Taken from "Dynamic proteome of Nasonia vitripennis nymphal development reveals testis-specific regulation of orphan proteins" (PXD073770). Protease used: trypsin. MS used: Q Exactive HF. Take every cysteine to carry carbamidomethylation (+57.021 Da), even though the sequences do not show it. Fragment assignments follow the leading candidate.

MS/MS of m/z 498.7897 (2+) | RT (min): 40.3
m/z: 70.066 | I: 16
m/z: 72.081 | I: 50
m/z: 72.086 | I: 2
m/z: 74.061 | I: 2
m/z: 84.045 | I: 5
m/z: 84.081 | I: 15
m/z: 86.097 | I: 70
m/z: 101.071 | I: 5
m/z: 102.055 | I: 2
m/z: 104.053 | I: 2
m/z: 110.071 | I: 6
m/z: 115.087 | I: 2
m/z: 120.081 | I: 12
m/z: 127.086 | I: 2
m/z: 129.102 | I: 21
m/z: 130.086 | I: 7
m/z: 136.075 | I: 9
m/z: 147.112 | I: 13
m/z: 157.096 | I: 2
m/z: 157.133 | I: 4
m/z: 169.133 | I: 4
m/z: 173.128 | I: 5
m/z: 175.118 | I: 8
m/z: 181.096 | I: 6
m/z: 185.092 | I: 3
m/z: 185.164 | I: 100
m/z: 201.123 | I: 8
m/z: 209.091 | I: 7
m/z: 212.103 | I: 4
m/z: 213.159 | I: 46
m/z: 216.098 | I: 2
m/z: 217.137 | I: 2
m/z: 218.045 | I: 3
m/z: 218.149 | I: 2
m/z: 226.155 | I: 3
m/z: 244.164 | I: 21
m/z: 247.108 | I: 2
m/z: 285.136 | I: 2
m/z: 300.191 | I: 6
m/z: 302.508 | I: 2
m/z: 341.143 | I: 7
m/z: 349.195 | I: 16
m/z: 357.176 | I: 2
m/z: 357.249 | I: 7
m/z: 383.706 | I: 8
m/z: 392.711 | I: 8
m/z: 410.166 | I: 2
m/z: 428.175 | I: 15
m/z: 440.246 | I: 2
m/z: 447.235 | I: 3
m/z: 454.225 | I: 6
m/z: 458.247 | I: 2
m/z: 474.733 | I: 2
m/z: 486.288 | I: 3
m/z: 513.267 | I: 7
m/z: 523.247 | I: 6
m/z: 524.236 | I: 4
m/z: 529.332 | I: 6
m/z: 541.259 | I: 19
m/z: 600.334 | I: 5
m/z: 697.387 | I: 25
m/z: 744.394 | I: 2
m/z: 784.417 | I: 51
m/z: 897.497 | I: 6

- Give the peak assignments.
  70.066 is immonium P, 72.081 is immonium V, 84.045 is immonium E-18, 84.081 is immonium K-17, 86.097 is immonium L/I, 102.055 is immonium E, 129.102 is y1-18, 130.086 is y1-17, 147.112 is y1, 157.096 is int SP-28, 173.128 is int LS-28, 185.092 is int SP, 185.164 is a2, 201.123 is int LS, 212.103 is int PN, 213.159 is b2, 226.155 is y2-18, 244.164 is y2, 300.191 is b3, 341.143 is int PNE, 349.195 is y6^2, 357.176 is int NEL, 357.249 is y3, 383.706 is y7-18^2, 392.711 is y7^2, 428.175 is int SPNE, 440.246 is y8-18^2, 454.225 is int PNEL, 486.288 is y4, 600.334 is y5, 697.387 is y6, 784.417 is y7, 897.497 is y8

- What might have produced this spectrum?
  VLSPNELPK
Estimated confidence: 0.99
Not ruled out: none

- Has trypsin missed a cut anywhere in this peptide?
  Zero missed sites.